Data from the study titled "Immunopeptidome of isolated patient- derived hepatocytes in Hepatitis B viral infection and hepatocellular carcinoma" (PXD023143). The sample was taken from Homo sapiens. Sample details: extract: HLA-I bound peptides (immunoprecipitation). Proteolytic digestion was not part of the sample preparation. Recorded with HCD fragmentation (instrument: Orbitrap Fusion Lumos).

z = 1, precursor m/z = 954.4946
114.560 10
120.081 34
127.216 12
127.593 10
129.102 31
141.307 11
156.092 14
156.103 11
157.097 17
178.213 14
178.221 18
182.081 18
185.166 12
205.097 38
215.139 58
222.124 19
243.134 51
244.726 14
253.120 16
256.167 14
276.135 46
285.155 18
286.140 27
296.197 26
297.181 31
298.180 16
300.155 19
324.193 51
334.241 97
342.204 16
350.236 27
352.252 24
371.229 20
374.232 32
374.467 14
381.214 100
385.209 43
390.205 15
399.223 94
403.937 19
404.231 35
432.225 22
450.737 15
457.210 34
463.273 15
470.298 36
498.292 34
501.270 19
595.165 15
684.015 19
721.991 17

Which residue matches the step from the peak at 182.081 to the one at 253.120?
The spacing of 71.039 matches alanine (A), whose residue mass is 71.037.

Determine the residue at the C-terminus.
That is tyrosine (Y).

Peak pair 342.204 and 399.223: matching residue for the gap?
Observed 57.019, residue mass 57.021, matched to glycine (G).

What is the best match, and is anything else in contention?
ELVGVFGAY - 0.99

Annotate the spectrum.
381.21 = b4-H2O | 399.22 = b4 | 215.14 = a2 | 243.13 = b2 | 276.14 = int. FGA | 470.30 = a5 | 498.29 = b5 | 457.21 = y4 | 120.08 = imm. F | 371.23 = a4 | 182.08 = y1 | 342.20 = b3 | 253.12 = y2 | 256.17 = int. VGV

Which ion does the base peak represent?
The ion b4-H2O accounts for m/z 381.214: the first 4 residues (ELVG), charge 1+ after loss of water.

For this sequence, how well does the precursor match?
m/z calculated: 954.4931. Resulting error: +1.6 ppm.

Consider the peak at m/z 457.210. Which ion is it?
m/z 457.210: y4, the last 4 residues (FGAY), charge 1+.

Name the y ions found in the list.
y1, y2 and y4.